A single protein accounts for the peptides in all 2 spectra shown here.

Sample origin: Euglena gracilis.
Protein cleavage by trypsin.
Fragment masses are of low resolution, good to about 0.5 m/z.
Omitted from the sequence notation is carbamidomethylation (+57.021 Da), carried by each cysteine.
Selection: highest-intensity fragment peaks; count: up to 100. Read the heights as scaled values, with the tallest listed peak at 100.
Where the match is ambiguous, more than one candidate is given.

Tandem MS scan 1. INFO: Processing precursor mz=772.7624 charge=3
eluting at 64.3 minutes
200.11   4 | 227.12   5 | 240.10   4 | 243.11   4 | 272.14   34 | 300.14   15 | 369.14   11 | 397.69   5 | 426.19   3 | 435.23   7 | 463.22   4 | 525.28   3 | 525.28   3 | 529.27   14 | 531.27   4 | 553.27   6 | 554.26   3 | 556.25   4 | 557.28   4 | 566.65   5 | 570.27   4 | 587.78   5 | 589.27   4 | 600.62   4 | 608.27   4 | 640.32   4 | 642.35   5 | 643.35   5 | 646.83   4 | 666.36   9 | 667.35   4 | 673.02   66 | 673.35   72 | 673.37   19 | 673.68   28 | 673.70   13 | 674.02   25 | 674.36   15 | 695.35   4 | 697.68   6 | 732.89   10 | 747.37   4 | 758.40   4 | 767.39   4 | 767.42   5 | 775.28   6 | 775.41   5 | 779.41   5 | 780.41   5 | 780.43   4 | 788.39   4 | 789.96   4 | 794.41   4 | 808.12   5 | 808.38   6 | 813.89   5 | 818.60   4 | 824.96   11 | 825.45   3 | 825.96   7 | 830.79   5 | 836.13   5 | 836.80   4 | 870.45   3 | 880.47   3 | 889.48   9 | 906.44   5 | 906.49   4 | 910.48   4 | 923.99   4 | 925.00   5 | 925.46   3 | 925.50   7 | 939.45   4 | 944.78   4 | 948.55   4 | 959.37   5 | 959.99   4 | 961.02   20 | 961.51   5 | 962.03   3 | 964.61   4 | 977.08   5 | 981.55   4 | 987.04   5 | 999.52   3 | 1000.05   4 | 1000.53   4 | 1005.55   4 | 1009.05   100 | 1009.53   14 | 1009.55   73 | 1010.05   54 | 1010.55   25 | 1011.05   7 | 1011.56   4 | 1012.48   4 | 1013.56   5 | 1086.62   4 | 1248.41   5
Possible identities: {"WLPAAEALLQMIVTHLPSPTK": 0.99}
Assigned peaks: 1009.05 = y19++; 673.35 = y19+++; 272.14 = a2; 961.02 = y18++; 300.14 = b2; 529.27 = y5; 824.96 = y15++; 369.14 = a3; 732.89 = y13++; 889.48 = y16++; 779.41 = y7; 642.35 = y6

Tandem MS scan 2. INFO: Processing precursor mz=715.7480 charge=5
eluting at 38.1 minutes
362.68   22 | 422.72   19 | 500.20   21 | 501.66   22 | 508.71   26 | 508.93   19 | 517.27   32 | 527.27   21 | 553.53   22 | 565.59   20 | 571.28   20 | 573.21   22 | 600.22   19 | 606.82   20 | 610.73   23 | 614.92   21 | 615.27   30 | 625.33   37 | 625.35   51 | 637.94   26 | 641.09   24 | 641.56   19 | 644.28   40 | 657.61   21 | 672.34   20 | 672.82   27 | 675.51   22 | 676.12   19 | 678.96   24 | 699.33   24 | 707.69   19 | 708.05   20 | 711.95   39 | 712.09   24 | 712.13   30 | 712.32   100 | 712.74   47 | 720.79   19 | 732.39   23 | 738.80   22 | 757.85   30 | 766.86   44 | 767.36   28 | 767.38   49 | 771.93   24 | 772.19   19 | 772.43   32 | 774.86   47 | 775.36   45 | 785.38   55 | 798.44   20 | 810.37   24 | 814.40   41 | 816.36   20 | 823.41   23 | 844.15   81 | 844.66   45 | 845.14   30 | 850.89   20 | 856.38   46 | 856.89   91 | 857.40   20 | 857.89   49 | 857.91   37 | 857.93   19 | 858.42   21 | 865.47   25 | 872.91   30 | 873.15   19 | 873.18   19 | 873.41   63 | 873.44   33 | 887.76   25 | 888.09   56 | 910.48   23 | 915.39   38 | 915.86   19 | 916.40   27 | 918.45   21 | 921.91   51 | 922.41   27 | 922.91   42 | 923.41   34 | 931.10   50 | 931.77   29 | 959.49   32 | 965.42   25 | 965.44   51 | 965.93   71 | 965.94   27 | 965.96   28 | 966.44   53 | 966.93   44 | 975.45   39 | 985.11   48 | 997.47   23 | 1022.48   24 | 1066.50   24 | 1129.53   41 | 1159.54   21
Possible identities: {"SDEQERGITIKSTSISMYYRVSEECVEHLK": 0.99}
Assigned peaks: 712.32 = precursor-H2O^5; 965.93 = y15++; 785.38 = y6; 625.35 = y5; 931.10 = b24+++; 766.86 = b14++; 1129.53 = b10; 644.28 = y15+++; 915.39 = b8; 672.82 = b12++; 508.71 = b9++; 823.41 = b15++; 1159.54 = y19++

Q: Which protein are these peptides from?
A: Elongation factor 2 (EF2, Q9M655).

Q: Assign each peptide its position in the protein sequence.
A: SDEQERGITIKSTSISMYYRVSEECVEHLK (32-61), WLPAAEALLQMIVTHLPSPTK (294-314).

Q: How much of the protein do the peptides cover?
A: Coverage 6% (51/789 residues).